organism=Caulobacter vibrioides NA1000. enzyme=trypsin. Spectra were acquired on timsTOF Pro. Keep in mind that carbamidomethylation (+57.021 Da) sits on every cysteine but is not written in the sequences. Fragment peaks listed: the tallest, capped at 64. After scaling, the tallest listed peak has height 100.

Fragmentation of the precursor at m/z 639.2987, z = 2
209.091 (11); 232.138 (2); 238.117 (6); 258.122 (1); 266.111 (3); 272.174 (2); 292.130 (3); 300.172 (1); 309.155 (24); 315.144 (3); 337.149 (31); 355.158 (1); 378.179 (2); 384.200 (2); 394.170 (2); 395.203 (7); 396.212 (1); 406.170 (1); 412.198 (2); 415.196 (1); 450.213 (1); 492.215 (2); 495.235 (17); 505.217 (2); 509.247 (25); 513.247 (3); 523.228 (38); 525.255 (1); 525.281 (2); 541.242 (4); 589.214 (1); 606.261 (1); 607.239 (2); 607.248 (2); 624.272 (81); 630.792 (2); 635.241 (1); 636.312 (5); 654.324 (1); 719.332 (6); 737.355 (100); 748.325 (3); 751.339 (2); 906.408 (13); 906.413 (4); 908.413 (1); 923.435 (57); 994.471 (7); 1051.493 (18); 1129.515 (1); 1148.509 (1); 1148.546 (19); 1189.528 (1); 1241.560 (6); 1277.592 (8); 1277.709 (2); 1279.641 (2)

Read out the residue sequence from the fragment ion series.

At charge 2+, a precursor m/z of 639.2987 gives a neutral mass of 1276.583 Da.

y series, read from the C-terminus, beginning at water plus a proton (19.018):
y2 232.138: +213.120 = maybe G + R, or N + V; order not shown
y3 395.203: +163.065 = Y
y4 509.247: +114.044 = N
y5 624.272: +115.025 = D
y6 737.355: +113.083 = L/I
y7 923.435: +186.080 = W
y8 994.471: +71.036 = A
y9 1051.493: +57.022 = G
y10 1148.546: +97.053 = P
Final y -> MH+: 129.04 = E

b ladder from the N-terminus, baseline proton = 1.007:
b 355.158: +354.151 = an unresolved gap
b 541.242: +186.084 = W
b 654.324: +113.082 = L/I

These steps get as far as EPGAWLDNY[213.120], leaving the gaps open. Each L may be isoleucine.

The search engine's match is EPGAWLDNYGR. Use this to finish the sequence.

- GR: calculated 213.123, observed 213.120
Its calculated mass is 1276.584 Da, and the precursor gives 1276.583.

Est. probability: 99%
Fragment annotation:
mz,ion
232.138,y2
395.203,y3
509.247,y4
624.272,y5
737.355,y6
923.435,y7
994.471,y8
1051.493,y9
1148.546,y10
355.158,b4
541.242,b5
654.324,b6
378.179,y3-NH3
492.215,y4-NH3
606.261,y5-H2O
607.248,y5-NH3
906.413,y7-NH3
209.091,b2-H2O
266.111,b3-H2O
337.149,b4-H2O
523.228,b5-H2O
636.312,b6-H2O
751.339,b7-H2O
513.247,a5
1277.592,prec
258.122,int(AW)
272.174,int(WL-CO)
300.172,int(WL)
315.144,int(GAW)
412.198,int(PGAW)
415.196,int(WLD)
525.281,int(PGAWL)